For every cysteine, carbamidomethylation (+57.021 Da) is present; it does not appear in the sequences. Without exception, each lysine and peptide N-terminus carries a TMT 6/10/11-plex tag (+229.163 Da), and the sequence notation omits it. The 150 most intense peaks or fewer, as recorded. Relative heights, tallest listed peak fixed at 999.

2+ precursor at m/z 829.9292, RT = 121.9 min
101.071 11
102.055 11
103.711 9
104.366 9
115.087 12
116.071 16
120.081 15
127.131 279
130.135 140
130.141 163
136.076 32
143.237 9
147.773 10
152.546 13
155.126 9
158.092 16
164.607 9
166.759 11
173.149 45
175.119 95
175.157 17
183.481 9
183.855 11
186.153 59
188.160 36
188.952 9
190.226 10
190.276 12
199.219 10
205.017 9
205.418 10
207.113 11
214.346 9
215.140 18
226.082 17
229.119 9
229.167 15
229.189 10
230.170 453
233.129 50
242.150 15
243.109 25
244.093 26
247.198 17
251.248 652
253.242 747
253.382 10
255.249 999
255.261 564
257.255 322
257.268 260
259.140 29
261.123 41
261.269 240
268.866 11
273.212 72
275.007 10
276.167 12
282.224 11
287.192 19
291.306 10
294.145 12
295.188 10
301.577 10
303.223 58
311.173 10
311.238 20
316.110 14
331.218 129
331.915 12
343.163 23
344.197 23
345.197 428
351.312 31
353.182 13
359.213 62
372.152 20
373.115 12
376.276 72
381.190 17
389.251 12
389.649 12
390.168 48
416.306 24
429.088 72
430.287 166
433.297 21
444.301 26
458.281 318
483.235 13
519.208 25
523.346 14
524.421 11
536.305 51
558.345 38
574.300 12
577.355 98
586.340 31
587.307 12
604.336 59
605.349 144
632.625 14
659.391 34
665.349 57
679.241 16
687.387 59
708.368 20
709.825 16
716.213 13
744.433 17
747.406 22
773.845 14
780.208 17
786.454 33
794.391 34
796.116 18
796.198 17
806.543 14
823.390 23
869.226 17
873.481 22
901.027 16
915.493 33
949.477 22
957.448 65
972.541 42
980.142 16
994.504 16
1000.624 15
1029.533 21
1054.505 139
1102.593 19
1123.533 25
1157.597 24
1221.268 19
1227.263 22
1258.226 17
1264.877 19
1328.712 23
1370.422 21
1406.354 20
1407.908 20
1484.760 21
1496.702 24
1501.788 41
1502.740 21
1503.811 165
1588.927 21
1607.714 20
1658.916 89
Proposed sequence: DLFPYEECK (very strong, 99%)
Formula: C70[13C]8H117N13[15N]2O22S
Share of listed intensity explained: 28%
Bond coverage: 8 of 8
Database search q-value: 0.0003
Source protein: Heparin binding growth factor (A0A3Q2E4X4)
Species: Cyprinodon variegatus
Measured neutral mass: 1657.844 Da
Fragment matches: {"102.055": "immonium E", "120.081": "immonium F", "127.131": "tag reporter", "130.135": "tag reporter", "130.141": "tag reporter", "136.076": "immonium Y", "230.170": "intact tag", "345.197": "b1+", "376.276": "y1+", "430.287": "a2+", "458.281": "b2+", "536.305": "y2+", "577.355": "a3+", "605.349": "b3+", "665.349": "y3+", "794.391": "y4+", "957.448": "y5+", "994.504": "b6+", "1054.505": "y6+"}

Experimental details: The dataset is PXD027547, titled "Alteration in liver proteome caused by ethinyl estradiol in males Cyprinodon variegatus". The analysed material came from Cyprinodon variegatus. Digestion enzyme: trypsin. The experiment used LTQ Orbitrap Elite as its mass spectrometer.